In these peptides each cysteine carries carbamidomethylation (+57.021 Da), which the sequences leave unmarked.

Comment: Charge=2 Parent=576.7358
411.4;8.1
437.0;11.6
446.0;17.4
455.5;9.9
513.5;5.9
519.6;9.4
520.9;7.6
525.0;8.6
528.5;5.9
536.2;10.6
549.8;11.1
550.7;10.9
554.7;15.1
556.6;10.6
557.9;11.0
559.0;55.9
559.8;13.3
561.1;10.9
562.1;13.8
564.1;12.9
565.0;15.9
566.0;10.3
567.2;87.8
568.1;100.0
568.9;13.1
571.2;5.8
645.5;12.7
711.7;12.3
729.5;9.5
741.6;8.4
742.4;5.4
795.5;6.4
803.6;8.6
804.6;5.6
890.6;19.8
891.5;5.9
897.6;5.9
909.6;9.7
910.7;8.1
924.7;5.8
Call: FDSGTSM[+15.9949]ASPH
Confidence: 98%
Runners-up: nothing close
Formula: C47H69N13O19S
Calculated monoisotopic mass: 1151.4553 Da
Termini: one end was not made by the enzyme
Order taken from the database: F1-D2, G4-T5, S6-M7, A8-H11
Matched peaks: 568.1 precursor-H2O++, 890.6 y9, 446.0 y9++, 645.5 y6, 803.6 y8, 411.4 y4, 795.5 b8-H2O, 891.5 y9 iso1, 804.6 y8 iso1

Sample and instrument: Species of origin: Selaginella moellendorffii. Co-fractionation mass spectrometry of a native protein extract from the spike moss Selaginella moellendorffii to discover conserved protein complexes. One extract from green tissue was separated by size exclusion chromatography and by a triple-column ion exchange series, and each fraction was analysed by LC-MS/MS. Peptides were produced with trypsin as the protease. The peptides were measured on Orbitrap Fusion Lumos. Fragment masses are of low resolution, good to about 0.5 m/z.